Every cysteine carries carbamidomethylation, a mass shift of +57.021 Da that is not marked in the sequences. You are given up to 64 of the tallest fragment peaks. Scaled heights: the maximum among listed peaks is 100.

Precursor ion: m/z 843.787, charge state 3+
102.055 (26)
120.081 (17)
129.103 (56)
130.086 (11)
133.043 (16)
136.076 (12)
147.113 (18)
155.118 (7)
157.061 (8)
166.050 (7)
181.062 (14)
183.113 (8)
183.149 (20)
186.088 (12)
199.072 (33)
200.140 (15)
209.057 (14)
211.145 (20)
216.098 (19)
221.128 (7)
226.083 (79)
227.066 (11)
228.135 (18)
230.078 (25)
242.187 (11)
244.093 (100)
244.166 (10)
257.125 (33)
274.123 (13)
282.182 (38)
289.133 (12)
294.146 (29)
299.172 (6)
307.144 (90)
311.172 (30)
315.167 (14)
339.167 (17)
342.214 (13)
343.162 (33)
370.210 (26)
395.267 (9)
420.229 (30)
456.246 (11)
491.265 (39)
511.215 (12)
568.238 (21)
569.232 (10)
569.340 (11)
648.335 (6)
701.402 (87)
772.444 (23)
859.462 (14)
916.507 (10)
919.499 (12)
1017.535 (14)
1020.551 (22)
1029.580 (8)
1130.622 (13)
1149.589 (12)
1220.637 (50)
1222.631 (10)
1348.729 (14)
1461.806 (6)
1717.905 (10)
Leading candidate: ENIDGGLIGGAALKAETFAPIALCK
Assignment confidence: 99%
Calculated mass: 2528.3309 Da; Matched intensity: 77%; Backbone bonds with an ion: 15 of 24; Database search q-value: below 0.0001; Protein: Triosephosphate isomerase (tpiA, A0A0B7GU76); Order not fixed by the main ion series: E1-N2, I3-D4, G5-I8, G9-A12, P20-I21
Peak labels: a1 (102.055), imm(F) (120.081), y1-H2O (129.103), y1-NH3 (130.086), imm(C(cam)) (133.043), y1 (147.113), int. PI-CO (183.149), int. GGA (186.088), int. KA (200.140), int. PI (211.145), a2 (216.098), b2-H2O (226.083), b2-NH3 (227.066), int. NI (228.135), int. DGG (230.078), int. LK (242.187), b2 (244.093), int. GGAA (257.125), int. LC (274.123), int. API (282.182), y2-H2O (289.133), int. IGGA (299.172), y2 (307.144), b3-H2O (339.167), int. NID (343.162), int. PIAL (395.267), y3 (420.229), y4 (491.265), b5-H2O (511.215), b6-H2O (568.238), y6 (701.402), y7 (772.444), y17++ (859.462), y8 (919.499), y9 (1020.551), y21++ (1029.580), y10 (1149.589), y11 (1220.637), y12 (1348.729), y13 (1461.806), y17 (1717.905)

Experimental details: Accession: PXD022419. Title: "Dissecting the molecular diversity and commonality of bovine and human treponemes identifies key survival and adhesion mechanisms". Conditions of this sample: material: cell pellet. The peptides come from proteins digested with trypsin. The spectra were recorded on Q Exactive.